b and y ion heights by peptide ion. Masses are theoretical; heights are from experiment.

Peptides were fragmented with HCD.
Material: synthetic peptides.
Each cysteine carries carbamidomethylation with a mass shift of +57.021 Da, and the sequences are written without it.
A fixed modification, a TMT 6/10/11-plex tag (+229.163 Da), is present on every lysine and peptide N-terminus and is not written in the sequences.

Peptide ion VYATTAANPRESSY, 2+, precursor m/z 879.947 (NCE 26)
329.239 100 b1
492.302 42 b2
563.339 42 b3
637.856 23 b10²⁺
664.387 25 b4
702.378 21 b11²⁺
738.342 31 y6
745.894 9 b12²⁺
765.434 18 b5
789.410 19 b13²⁺
836.472 16 b6
852.385 14 y7
907.509 27 b7
923.422 17 y8
994.459 16 y9
1021.552 31 b8
1095.506 12 y10
1196.554 16 y11
1267.591 13 y12
1430.655 16 y13

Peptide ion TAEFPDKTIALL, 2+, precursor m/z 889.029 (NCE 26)
245.186 1 y2
331.218 7 b1
402.255 5 b2
531.298 16 b3
624.355 6 b7²⁺
674.879 10 b8²⁺
678.366 17 b4
731.421 46 b9²⁺
766.940 65 b10²⁺
823.482 100 b11²⁺
887.613 22 y6
890.446 20 b6
1099.692 11 y8
1246.761 6 y9
1375.803 2 y10
1446.841 2 y11

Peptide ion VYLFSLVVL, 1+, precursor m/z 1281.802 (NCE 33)
231.170 8 y2
329.239 84 b1
330.239 19 y3
492.302 100 b2
605.386 97 b3
752.454 53 b4
839.486 74 b5
952.570 38 b6
953.571 99 y8
1051.639 23 b7
1150.707 4 b8

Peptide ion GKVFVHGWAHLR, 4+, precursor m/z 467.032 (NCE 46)
175.119 66 y1
213.135 6 y3²⁺
248.653 2 y4²⁺
287.192 4 b1
288.203 15 y2
322.728 30 b2²⁺
372.263 60 b3²⁺
425.262 14 y3
445.797 100 b4²⁺
495.331 25 b5²⁺
496.299 25 y4
563.860 4 b6²⁺
592.371 3 b7²⁺
644.450 6 b2
682.378 9 y5
739.400 29 y6
743.518 6 b3
876.459 5 y7
890.586 6 b4
989.655 2 b5

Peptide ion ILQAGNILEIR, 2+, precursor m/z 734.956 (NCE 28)
175.119 27 y1
288.203 100 y2
343.254 63 b1
417.246 4 y3
456.338 30 b2
530.330 3 y4
584.397 21 b3
643.414 2 y5
655.434 11 b4
712.456 4 b5
757.457 1 y6
814.478 8 y7
826.498 6 b6
885.515 9 y8
939.582 6 b7
1013.574 10 y9
1126.658 18 y10
1181.709 15 b9

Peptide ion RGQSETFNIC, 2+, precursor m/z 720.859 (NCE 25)
179.048 24 y1
292.133 13 y2
386.271 3 b1
394.217 3 b5²⁺
406.175 4 y3
444.740 3 b6²⁺
518.275 8 b7²⁺
571.351 2 b3
575.296 61 b8²⁺
631.838 100 b9²⁺
787.426 7 b5
1035.542 8 b7
1149.585 17 b8
1262.669 13 b9

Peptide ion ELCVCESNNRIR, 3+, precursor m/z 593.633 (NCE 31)
175.119 83 y1
222.656 4 y3²⁺
279.677 7 y4²⁺
288.203 14 y2
336.699 6 y5²⁺
359.213 21 b1
380.215 100 y6²⁺
444.304 6 y3
444.736 10 y7²⁺
472.297 28 b2
524.751 8 y8²⁺
574.285 17 y9²⁺
632.328 77 b3
654.301 14 y10²⁺
672.390 4 y5
710.843 32 y11²⁺
731.396 67 b4
746.348 67 b10²⁺
802.890 52 b11²⁺
888.465 7 y7
891.427 18 b5
1020.469 37 b6
1048.495 6 y8
1107.501 3 b7

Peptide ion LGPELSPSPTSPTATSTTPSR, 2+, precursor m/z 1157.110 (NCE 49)
175.119 46 y1
262.151 4 y2
343.254 100 b1
359.204 30 y3
400.276 73 b2
460.251 11 y4
497.328 8 b3
553.278 1 y11²⁺
561.299 6 y5
626.371 98 b4
648.331 8 y6
739.455 27 b5
749.379 5 y7
820.416 5 y8
826.487 21 b6
921.464 2 y9
923.540 1 b7
957.476 1 y19²⁺
1010.572 7 b8
1018.516 8 y10
1105.548 3 y11
1206.596 2 y12
1303.649 4 y13
1487.734 2 y15